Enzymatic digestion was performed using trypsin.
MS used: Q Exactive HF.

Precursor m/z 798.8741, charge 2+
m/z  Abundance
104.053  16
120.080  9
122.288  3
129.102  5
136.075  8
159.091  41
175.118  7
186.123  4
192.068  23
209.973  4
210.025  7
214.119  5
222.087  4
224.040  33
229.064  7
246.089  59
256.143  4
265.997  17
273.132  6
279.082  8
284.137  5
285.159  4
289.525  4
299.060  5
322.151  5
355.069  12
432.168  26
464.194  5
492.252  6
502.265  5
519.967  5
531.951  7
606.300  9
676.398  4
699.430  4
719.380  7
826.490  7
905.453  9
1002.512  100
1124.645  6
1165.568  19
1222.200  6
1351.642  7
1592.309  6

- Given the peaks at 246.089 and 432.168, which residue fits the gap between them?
  The difference is 186.079, which corresponds to tryptophan (W), residue mass 186.079.

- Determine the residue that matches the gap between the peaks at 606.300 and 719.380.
  The distance between the peaks is 113.080, which fits the residue mass of leucine or isoleucine (L/I), 113.084.

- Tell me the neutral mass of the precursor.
  With 1.00728 as the proton mass, (m/z − 1.00728) × 2 = 1595.734 Da.

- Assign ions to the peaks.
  {"175.118": "y1", "492.252": "y4", "606.300": "y5", "719.380": "y6", "905.453": "y7", "1002.512": "y8", "1165.568": "y9", "1351.642": "y10", "246.089": "b2", "432.168": "b3", "229.064": "b2-NH3", "256.143": "internal PW-CO", "284.137": "internal PW", "464.194": "internal NWY", "104.053": "imm(M)", "136.075": "imm(Y)", "159.091": "imm(W)"}

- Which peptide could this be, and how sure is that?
  MNWYPWLNGPYR
Estimated probability: 0.99